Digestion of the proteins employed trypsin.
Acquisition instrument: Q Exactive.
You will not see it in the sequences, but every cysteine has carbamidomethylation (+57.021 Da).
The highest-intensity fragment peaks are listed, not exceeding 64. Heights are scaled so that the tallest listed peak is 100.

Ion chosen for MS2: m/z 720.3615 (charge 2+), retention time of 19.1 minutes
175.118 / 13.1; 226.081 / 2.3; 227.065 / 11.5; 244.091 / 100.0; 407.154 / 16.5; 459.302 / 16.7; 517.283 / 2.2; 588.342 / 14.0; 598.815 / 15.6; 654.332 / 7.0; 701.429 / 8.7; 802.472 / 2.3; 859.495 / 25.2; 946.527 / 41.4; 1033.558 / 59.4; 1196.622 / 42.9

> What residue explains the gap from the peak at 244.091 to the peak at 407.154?
The match is tyrosine (Y): gap 163.063, residue mass 163.063.

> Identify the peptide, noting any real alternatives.
DQYSSGTIQ[Deamidated]GVKR 99%

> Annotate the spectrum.
y1 at 175.118; b2-H2O at 226.081; b2-NH3 at 227.065; b2 at 244.091; b3 at 407.154; y4 at 459.302; y10^2 at 517.283; y5 at 588.342; y11^2 at 598.815; y12-NH3^2 at 654.332; y6 at 701.429; y7 at 802.472; y8 at 859.495; y9 at 946.527; y10 at 1033.558; y11 at 1196.622

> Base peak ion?
Assignment for m/z 244.091: b2, i.e. the first 2 residues (DQ), charge 1+.

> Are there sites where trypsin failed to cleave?
1, on the C-terminal side of K12.

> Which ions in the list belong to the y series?
y1, y4, y5, y6, y7, y8, y9, y10 and y11.

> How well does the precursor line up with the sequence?
The calculated m/z equals 720.3599; accordingly, the error equals +2.2 ppm.